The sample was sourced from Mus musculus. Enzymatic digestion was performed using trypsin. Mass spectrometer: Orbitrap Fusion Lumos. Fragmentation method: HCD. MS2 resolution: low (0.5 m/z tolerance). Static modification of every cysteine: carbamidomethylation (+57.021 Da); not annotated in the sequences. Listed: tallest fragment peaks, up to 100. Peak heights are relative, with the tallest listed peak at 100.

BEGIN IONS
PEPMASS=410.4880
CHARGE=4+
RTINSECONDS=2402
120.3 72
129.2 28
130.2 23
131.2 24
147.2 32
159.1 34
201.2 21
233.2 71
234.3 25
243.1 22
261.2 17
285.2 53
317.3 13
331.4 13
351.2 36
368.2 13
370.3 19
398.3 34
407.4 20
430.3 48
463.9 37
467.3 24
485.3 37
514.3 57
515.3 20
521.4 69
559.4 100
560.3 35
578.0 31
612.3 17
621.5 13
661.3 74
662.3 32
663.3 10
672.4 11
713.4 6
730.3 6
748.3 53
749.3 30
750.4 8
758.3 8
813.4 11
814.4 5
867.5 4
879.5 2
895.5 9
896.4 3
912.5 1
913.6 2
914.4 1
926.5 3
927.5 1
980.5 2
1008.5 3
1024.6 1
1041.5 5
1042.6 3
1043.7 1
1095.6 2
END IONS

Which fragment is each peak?
y1 147.2, y4 430.3, y7 813.4, y7(2+) 407.4, y8 926.5, y8(2+) 463.9, y9 1041.5, y9(2+) 521.4, y10(2+) 578.0, y11(2+) 621.5, b2 285.2, b3 398.3, b4 485.3, b4(2+) 243.1, b6 713.4, y11-18(2+) 612.3, b4-18 467.3, a3 370.3, a1 or y1-18 129.2, y7 isotope 814.4, y8 isotope 927.5, y9 isotope 1042.6

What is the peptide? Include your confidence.
RQLSLDINRLPGEK
Chance of being right: 99%
Other contenders: none found

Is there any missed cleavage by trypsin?
The count is 2, after R1 and R9.

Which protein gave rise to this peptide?
Bromodomain-containing protein 3 (Brd3, Q8K2F0), residues 579 to 592.